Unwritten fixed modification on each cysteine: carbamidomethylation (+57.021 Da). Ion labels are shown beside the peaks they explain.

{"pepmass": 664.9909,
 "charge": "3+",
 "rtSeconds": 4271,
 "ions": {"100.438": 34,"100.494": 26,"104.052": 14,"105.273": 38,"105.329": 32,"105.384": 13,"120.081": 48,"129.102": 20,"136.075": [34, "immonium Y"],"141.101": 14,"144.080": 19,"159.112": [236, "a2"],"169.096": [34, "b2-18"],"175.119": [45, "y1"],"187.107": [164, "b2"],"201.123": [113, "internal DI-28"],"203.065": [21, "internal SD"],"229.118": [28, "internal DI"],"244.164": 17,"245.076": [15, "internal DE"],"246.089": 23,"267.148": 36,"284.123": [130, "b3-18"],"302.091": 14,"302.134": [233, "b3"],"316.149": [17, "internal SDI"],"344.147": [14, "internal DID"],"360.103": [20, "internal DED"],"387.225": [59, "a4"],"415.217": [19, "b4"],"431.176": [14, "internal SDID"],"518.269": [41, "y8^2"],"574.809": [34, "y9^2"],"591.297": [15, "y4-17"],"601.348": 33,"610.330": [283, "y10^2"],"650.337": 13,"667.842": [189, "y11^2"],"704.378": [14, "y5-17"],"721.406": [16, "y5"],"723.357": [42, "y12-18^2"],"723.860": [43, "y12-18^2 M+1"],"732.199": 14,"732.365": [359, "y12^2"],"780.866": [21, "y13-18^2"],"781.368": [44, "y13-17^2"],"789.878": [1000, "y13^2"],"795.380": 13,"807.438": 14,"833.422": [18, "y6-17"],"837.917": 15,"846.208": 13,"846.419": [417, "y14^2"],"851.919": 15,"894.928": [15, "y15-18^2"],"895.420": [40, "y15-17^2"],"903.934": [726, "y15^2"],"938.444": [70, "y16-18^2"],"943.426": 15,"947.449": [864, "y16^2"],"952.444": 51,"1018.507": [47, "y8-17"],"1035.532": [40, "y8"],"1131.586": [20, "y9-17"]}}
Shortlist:
  VSDIDEDAINAEINRYR: 0.99
Modifications: none; Monoisotopic mass: 1991.9548 Da; Explained intensity: 91%; Bond coverage: 11 of 16; From protein: OmpA family protein (DWX27_06550, A0A3E4I2T6); Protein's organism: Bacteroides intestinalis; Observed mass: 1991.951 Da; Stretches of unproven order: N10-E12, I13-Y16

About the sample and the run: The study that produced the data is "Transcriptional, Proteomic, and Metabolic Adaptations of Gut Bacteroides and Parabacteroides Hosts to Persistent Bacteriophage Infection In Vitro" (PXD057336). The proteins were cleaved with trypsin. Spectra were acquired by HCD fragmentation; the instrument was Orbitrap Exploris 480.